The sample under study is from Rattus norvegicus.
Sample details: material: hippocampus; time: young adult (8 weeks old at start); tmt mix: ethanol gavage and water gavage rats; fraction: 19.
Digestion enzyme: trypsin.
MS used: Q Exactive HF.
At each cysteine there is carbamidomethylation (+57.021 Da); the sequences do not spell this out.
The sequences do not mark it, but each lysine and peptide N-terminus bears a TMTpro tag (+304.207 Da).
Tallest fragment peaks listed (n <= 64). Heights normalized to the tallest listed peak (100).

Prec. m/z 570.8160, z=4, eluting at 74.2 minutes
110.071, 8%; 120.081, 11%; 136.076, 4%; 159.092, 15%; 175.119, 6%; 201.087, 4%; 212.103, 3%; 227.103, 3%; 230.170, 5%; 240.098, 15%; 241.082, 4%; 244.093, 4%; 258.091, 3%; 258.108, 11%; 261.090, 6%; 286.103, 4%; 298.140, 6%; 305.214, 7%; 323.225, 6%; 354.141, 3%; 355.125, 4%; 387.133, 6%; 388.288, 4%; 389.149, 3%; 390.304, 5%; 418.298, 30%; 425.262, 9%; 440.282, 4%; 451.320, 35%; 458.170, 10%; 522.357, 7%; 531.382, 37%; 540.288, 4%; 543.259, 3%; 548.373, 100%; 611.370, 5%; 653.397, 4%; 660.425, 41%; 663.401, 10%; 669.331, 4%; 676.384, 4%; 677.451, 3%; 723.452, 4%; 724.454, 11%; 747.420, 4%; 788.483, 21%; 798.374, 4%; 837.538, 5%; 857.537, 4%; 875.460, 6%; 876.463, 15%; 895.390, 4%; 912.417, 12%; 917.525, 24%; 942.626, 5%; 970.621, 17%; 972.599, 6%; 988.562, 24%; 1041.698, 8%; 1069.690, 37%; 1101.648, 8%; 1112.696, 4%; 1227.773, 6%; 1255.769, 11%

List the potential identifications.
1. LLEQEALMEQQDPK, probability 99%

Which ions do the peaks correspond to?
548.373,y2
660.425,b3
531.382,b2
451.320,y1
418.298,b1
917.525,b5
988.562,b6
788.483,b4
240.098,internal EQ-H2O
258.108,internal EQ
663.401,y3
1101.648,b7
305.214,intact tag
261.090,internal ME
390.304,a1
244.093,internal QD
201.087,internal EA
389.149,internal MEQ

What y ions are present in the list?
y1, y2 and y3.

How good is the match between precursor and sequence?
The theoretical value, m/z 570.8155, yields a relative error of +0.9 ppm.

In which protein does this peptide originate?
Formin-like 2 (Fmnl2, A0ABK0LBX3), residues 1008 to 1021.

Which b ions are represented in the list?
b1, b2, b3, b4, b5, b6 and b7.